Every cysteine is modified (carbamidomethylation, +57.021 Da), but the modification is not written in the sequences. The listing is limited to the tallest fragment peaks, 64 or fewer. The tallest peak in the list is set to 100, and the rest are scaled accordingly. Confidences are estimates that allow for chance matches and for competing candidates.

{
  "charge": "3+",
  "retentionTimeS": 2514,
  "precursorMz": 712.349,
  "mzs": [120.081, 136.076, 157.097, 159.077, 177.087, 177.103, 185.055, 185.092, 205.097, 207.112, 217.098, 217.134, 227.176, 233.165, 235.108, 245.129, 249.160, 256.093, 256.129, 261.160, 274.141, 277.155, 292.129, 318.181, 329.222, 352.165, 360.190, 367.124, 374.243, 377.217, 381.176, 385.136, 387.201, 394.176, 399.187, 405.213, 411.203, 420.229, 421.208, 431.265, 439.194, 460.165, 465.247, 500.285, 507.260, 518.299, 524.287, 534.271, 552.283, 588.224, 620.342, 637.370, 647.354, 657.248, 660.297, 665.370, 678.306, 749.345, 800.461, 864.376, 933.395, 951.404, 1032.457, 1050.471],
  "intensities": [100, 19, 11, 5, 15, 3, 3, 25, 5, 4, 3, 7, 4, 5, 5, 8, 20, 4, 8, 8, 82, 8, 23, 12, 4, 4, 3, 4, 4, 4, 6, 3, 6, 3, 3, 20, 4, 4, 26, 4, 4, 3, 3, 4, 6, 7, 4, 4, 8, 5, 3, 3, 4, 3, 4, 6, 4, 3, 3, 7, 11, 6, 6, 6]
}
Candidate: IYQGSEADSVFSGFLIFPSA - 99%
PTMs: none | Elemental formula: C100H143N21O31 | Theoretical neutral mass: 2134.0259 Da | Backbone bonds with an ion: 10 of 19 | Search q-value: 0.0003 | Taxon: Homo sapiens | Specificity: one end was not made by the enzyme
Ion assignments: 120.08 (immonium F) | 136.08 (immonium Y) | 157.10 (int PS-CO) | 159.08 (y(2)-H2O) | 177.09 (y(2)) | 177.10 (int GF-CO) | 185.09 (int PS) | 205.10 (int GF) | 207.11 (int FS-CO) | 217.10 (int FS-H2O) | 217.13 (int FP-CO) | 227.18 (int LI) | 233.17 (int FL-CO) | 235.11 (int FS) | 245.13 (int FP) | 249.16 (a(2)) | 256.13 (y(3)-H2O) | 261.16 (int FL) | 274.14 (y(3)) | 277.16 (b(2)) | 292.13 (int YQ) | 318.18 (int GFL) | 374.24 (int FLI) | 377.22 (a(3)) | 387.20 (b(3)-H2O) | 405.21 (b(3)) | 421.21 (y(4)) | 431.27 (int GFLI) | 439.19 (int FSGF) | 660.30 (b(6)-H2O) | 678.31 (b(6)) | 749.35 (b(7)) | 864.38 (b(8)) | 933.40 (b(9)-H2O) | 951.40 (b(9)) | 1032.46 (b(10)-H2O) | 1050.47 (b(10))

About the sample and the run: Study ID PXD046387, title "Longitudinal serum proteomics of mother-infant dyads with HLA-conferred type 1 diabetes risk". Sampled organism(s): Homo sapiens. Sample conditions: material: serum; clinical group: HLA-conferred type 1 diabetes risk. Digestion: trypsin. Acquired on Q Exactive HF with HCD.